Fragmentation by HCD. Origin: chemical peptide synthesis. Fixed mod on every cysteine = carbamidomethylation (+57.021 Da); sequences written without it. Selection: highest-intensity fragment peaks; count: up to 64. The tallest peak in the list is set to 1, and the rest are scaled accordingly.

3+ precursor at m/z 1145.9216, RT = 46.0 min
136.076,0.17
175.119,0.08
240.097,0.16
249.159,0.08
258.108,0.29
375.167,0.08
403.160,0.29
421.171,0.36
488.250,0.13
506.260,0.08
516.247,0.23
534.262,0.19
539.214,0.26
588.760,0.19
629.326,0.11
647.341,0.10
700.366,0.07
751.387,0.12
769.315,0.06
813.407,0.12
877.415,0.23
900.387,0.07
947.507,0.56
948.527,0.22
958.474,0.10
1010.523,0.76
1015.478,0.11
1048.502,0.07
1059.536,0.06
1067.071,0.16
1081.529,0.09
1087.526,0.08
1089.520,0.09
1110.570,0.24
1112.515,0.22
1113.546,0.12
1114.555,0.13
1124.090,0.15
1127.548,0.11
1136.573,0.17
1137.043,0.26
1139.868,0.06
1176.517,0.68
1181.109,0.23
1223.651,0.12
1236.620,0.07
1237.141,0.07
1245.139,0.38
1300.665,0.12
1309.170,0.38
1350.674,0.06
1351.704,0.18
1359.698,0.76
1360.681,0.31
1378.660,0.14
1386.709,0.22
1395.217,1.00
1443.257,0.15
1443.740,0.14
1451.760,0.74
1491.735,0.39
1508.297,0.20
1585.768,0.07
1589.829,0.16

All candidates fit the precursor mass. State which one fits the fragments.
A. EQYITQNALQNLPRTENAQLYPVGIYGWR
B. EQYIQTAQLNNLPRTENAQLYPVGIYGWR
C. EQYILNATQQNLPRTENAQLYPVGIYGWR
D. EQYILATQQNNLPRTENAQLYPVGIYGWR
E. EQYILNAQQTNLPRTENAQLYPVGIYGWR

D, namely EQYILATQQNNLPRTENAQLYPVGIYGWR. Counting the matched b and y ions gives 17 for A, 17 for B, 18 for C, 21 for D and 18 for E.

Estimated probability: 99%
Annotation: 136.076: imm. Y, 175.119: y(1), 240.097: b(2)-H2O, 258.108: b(2), 403.160: b(3)-H2O, 421.171: b(3), 506.260: a(4), 516.247: b(4)-H2O, 534.262: b(4), 629.326: b(5)-H2O, 647.341: b(5), 700.366: b(6)-H2O, 751.387: y(6), 947.507: y(8), 1010.523: y(17)++, 1067.071: y(18)++, 1110.570: y(9), 1124.090: y(19)++, 1181.109: y(20)++, 1223.651: y(10), 1236.620: b(21)-NH3++, 1245.139: b(21)++, 1300.665: y(22)-NH3++, 1309.170: y(22)++, 1350.674: y(23)-H2O++, 1351.704: y(11), 1359.698: y(23)++, 1386.709: y(24)-NH3++, 1395.217: y(24)++, 1443.257: y(25)-NH3++, 1451.760: y(25)++, 1508.297: y(26)++, 1589.829: y(27)++